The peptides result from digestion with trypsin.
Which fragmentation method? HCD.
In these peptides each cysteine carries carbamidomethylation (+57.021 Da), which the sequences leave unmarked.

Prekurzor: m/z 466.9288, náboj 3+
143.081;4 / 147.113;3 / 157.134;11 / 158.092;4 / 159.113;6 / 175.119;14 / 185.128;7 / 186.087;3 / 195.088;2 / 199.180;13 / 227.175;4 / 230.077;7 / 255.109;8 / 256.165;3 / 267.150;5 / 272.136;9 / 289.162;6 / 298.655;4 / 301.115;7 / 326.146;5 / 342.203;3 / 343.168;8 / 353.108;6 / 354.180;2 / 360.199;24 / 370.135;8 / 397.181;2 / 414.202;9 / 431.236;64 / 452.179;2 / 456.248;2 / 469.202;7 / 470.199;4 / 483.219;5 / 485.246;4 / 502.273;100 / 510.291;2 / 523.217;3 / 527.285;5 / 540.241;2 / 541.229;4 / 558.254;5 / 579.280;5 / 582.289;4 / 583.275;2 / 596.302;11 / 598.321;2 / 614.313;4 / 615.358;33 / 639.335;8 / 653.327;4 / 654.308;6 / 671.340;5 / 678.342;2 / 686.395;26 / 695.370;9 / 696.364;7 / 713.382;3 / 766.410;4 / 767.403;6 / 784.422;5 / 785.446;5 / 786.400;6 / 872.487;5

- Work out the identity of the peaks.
  175.119 (y1), 289.162 (y2), 360.199 (y3), 431.236 (y4), 502.273 (y5), 615.358 (y6), 686.395 (y7), 227.175 (b2), 342.203 (b3), 456.248 (b4), 527.285 (b5), 614.313 (b6), 713.382 (b7), 784.422 (b8), 158.092 (y1-17), 272.136 (y2-17), 485.246 (y5-17), 596.302 (b6-18), 695.370 (b7-18), 766.410 (b8-18), 199.180 (a2), 143.081 (internal AA), 157.134 (internal AI-28), 185.128 (internal AI), 186.087 (internal NA), 230.077 (internal DN), 256.165 (internal AIA), 301.115 (internal DNA), 414.202 (internal IDNA)

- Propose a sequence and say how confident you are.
  IIDNASVAIAAANR - 99%